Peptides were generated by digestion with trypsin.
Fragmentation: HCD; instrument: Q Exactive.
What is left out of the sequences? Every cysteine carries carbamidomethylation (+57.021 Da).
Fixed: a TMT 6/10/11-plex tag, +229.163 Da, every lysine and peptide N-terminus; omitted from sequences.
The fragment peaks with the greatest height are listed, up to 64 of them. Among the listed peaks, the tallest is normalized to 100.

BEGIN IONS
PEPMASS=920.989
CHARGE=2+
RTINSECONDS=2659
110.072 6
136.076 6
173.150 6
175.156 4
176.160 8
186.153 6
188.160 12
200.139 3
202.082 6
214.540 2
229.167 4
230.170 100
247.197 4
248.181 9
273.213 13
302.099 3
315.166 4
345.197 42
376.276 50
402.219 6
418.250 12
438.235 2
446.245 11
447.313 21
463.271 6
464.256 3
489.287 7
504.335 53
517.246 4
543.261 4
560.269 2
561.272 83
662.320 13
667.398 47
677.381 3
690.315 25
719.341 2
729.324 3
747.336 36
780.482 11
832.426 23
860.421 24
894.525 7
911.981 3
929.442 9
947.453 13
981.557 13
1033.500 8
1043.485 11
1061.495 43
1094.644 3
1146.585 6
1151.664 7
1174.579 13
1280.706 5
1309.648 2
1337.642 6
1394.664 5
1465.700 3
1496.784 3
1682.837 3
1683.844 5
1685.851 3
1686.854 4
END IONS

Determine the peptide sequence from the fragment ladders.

The neutral mass calculated from the precursor m/z 920.989 and charge 2+ is 1839.963 Da.

From the C-terminus, the y series, with water plus one proton (19.018) as its origin:
y1 376.276: +357.258 = K(+229.16)
y2 447.313: +71.037 = A
y3 504.335: +57.022 = G
y4 667.398: +163.063 = Y
y5 780.482: +113.084 = L/I
y6 894.525: +114.043 = N
y7 981.557: +87.032 = S
y8 1094.644: +113.087 = L/I
y9 1151.664: +57.020 = G
y10 1280.706: +129.042 = E
y12 1496.784: +216.078 = a gap consistent with D + T, or E + S
Interval from the last y ion to the full peptide (MH+): 344.19 = a gap consistent with D, after taking off the terminal +229.16

b series from the N-terminal end, starting value H+ (1.007):
b1 345.197: +344.190 = a gap consistent with D, after taking off the terminal +229.16
b2 446.245: +101.048 = T
b3 561.272: +115.027 = D
b4 690.315: +129.043 = E
b5 747.336: +57.021 = G
b6 860.421: +113.085 = L/I
b7 947.453: +87.032 = S
b8 1061.495: +114.042 = N
b9 1174.579: +113.084 = L/I
b10 1337.642: +163.063 = Y
b11 1394.664: +57.022 = G
b12 1465.700: +71.036 = A
Delta (MH+ - H2O - last b): 357.26 = K(+229.16)

The steps fix [344.190]TDEGLSNLYGAK, where a mass stands for residues that they leave open. L = Leu or Ile.

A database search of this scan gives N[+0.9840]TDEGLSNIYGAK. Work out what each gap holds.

344.190: [+229.1629]-N[+0.9840], 344.190 by calculation
Whole peptide: calculated 1839.962 Da, measured 1839.963.

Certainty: 99%
Ion assignments: 136.076 (Imm-Y), 202.082 (internal SN), 230.170 (whole tag), 302.099 (internal DEG), 315.166 (internal LSN), 345.197 (b1), 376.276 (y1), 418.250 (a2), 446.245 (b2), 447.313 (y2), 504.335 (y3), 543.261 (b3-18), 561.272 (b3), 662.320 (a4), 667.398 (y4), 690.315 (b4), 719.341 (a5), 729.324 (b5-18), 747.336 (b5), 780.482 (y5), 832.426 (a6), 860.421 (b6), 894.525 (y6), 911.981 (precursor-18(2+)), 929.442 (b7-18), 947.453 (b7), 981.557 (y7), 1033.500 (a8), 1043.485 (b8-18), 1061.495 (b8), 1094.644 (y8), 1146.585 (a9), 1151.664 (y9), 1174.579 (b9), 1280.706 (y10), 1309.648 (a10), 1337.642 (b10), 1394.664 (b11), 1465.700 (b12), 1496.784 (y12)